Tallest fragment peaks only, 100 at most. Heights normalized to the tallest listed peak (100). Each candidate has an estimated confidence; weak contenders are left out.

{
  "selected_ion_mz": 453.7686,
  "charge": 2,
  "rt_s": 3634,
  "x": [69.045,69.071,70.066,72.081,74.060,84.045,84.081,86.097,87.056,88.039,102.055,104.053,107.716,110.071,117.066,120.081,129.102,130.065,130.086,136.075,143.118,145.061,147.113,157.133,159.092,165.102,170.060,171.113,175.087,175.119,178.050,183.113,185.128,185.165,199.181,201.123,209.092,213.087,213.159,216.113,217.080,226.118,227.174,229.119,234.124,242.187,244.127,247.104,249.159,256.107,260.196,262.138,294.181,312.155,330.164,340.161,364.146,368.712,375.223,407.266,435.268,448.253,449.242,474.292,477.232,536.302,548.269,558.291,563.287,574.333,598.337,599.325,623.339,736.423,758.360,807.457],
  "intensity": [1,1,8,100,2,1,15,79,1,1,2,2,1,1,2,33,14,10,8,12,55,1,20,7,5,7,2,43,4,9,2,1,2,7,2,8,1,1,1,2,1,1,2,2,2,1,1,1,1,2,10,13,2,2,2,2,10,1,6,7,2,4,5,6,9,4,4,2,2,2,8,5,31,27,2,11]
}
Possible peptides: {"VAISEFIK": "high"}
Mods: none
Elemental formula: C43H71N9O12
Matched intensity: 74%
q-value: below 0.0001
Measured neutral mass: 905.523 Da
Order not shown by the fragments: none
Fragment ions: 72.08 V immonium, 84.05 E-H2O immonium, 84.08 K-NH3 immonium, 86.10 L/I immonium, 102.06 E immonium, 120.08 F immonium, 129.10 y1-H2O, 130.09 y1-NH3, 143.12 a2, 147.11 y1, 157.13 AI-CO internal, 171.11 b2, 183.11 IS-H2O internal, 185.13 AI internal, 201.12 IS internal, 217.08 SE internal, 242.19 y2-H2O, 260.20 y2, 312.16 ISE-H2O internal, 330.16 ISE internal, 368.71 y6++, 407.27 y3, 477.23 ISEF internal, 536.30 y4, 623.34 y5, 736.42 y6, 807.46 y7

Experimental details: Source organism: Nasonia vitripennis. Digestion protease: trypsin. The instrument in this experiment was Q Exactive HF.